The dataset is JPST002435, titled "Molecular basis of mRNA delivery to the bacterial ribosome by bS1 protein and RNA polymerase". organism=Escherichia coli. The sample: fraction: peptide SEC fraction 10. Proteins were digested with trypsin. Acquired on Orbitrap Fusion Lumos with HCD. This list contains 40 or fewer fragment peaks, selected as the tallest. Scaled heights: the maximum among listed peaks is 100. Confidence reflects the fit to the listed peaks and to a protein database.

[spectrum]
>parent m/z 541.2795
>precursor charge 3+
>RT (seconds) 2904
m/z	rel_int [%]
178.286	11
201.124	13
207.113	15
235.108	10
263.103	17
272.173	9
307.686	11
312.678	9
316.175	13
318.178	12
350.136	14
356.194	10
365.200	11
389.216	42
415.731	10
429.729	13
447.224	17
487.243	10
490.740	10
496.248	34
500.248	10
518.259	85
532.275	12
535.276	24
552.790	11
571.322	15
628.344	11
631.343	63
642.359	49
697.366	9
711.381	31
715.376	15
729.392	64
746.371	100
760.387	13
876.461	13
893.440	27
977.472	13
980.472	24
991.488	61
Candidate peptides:
* LRGE[Methyl]TASFDIEANGK (55%)
* LR[Methyl]GETASFDIEANGK (30%)
These differ only in where the modification sits.
Protein match: DNA-directed RNA polymerase subunit beta (rpoB, P0A8V4)
Residues: 246-260
Protein's organism: Escherichia coli
Neutral mass: 1620.817 Da
Peak identities (top candidate): 207.113 -> int SF-CO, 235.108 -> int SF, 263.103 -> int FD, 312.678 -> b6-H2O++, 316.175 -> y6++, 318.178 -> y3, 350.136 -> int SFD, 356.194 -> b7-H2O++, 365.200 -> b7++, 389.216 -> y4, 429.729 -> b8-H2O++, 447.224 -> y8++, 487.243 -> b9-H2O++, 490.740 -> y9++, 496.248 -> b9++, 500.248 -> y5-H2O, 518.259 -> y5, 535.276 -> prec-H2O+++, 552.790 -> b10++, 571.322 -> b5, 631.343 -> y6, 642.359 -> b6, 711.381 -> b7-H2O, 729.392 -> b7, 746.371 -> y7, 876.461 -> b8, 893.440 -> y8, 980.472 -> y9, 991.488 -> b9